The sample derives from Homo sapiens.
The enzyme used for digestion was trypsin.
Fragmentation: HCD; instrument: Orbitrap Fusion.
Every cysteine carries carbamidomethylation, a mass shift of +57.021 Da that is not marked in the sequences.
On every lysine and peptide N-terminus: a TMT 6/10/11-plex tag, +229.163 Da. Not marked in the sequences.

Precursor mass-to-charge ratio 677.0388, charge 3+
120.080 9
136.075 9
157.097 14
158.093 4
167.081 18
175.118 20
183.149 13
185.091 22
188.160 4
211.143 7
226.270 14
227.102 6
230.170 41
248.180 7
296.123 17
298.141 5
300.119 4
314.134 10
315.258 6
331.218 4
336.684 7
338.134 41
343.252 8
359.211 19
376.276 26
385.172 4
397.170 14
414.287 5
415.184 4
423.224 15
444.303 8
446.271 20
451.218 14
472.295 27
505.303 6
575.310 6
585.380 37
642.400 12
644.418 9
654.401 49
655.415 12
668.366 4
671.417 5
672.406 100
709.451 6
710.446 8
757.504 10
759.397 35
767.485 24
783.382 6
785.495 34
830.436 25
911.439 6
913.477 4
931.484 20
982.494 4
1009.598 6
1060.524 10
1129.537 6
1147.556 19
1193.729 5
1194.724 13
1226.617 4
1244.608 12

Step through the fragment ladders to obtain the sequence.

The precursor appears at m/z 677.0388 with charge 3+; its neutral mass is 2028.095 Da.

Reading from the C-terminal end, the y series starts at water plus a proton (19.018):
y1 175.118: +156.100 = R
y ion 446.271: +271.153 = a stretch of undetermined residues
y ion 575.310: +129.039 = E
y ion 759.397: +184.087 = a gap, perhaps P + S
y ion 830.436: +71.039 = A
y ion 931.484: +101.048 = T
y ion 1060.524: +129.040 = E
y ion 1147.556: +87.032 = S
y ion 1244.608: +97.052 = P
Remainder from the last y ion to MH+: 784.49 = a stretch of undetermined residues

Stepping through the b ions from the N-terminus, beginning from a proton (1.007):
b1 359.211: +358.204 = E with the terminal +229.16
b2 472.295: +113.084 = L/I
b3 585.380: +113.085 = L/I
b4 672.406: +87.026 = S
b5 785.495: +113.089 = L/I

Together the steps give ELLSLPSETA<gap 184.087>E<gap 271.153>R, with each open stretch written as its mass. I and L are not distinguished.

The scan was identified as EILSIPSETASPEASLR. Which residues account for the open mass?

Gap 184.087 -> SP (184.085)
Gap 271.153 -> ASL (271.153)
Peptide mass: 2028.094 Da (calculated).

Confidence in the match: almost certain, 99%
Interpreted peaks: 672.406 b4, 654.401 b4-H2O, 230.170 cleaved tag, 585.380 b3, 759.397 y7, 785.495 b5, 472.295 b2, 830.436 y8, 767.485 b5-H2O, 185.091 internal PS, 175.118 y1, 931.484 y9, 446.271 y4, 359.211 b1, 1147.556 y11, 167.081 internal PS-H2O, 296.123 internal PSE-H2O, 157.097 internal PS-CO, 183.149 internal IP-CO, 1244.608 y12, 314.134 internal PSE, 1060.524 y10, 757.504 a5, 644.418 a4, 444.303 a2, 336.684 y6^2, 211.143 internal IP, 575.310 y5, 227.102 internal PE, 1129.537 y11-H2O, 298.141 internal PEA, 415.184 internal PSET, 331.218 a1, 385.172 internal ASPE, 913.477 y9-H2O, 158.093 y1-NH3